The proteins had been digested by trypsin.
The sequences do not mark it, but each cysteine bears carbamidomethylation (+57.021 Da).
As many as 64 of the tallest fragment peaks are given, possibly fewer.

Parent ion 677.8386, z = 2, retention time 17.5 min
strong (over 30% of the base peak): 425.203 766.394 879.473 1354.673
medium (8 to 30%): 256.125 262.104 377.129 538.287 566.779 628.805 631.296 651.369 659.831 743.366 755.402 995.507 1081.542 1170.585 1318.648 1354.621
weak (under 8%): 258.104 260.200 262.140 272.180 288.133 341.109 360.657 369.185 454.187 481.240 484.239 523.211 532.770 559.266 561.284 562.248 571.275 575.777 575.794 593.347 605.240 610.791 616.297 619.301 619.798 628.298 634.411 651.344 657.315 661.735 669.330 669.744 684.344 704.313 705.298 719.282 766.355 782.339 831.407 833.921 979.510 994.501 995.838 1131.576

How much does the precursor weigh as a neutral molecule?
Take the m/z, subtract 1.00728, multiply what remains by 2, and you get 1353.663 Da.

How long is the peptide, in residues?
A total of 12 residues.

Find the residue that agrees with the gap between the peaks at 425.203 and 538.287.
With a residue mass of 113.084, leucine or isoleucine (L/I) matches the gap of 113.084.

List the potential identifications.
* VSSSDLDLLYDK 99%

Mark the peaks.
| m/z | ion |
|---|---|
| 262.140 | y2 |
| 425.203 | y3 |
| 538.287 | y4 |
| 651.369 | y5 |
| 766.394 | y6 |
| 879.473 | y7 |
| 994.501 | y8 |
| 1081.542 | y9 |
| 628.298 | y11++ |
| 704.313 | b7 |
| 532.770 | y9-NH3++ |
| 575.777 | y10-H2O++ |
| 619.301 | y11-H2O++ |
| 619.798 | y11-NH3++ |
| 256.125 | b3-H2O |
| 571.275 | b6-H2O |
| 669.330 | prec-NH3++ |
| 1354.673 | prec |
| 262.104 | internal-SSS |
| 377.129 | internal-SSSD |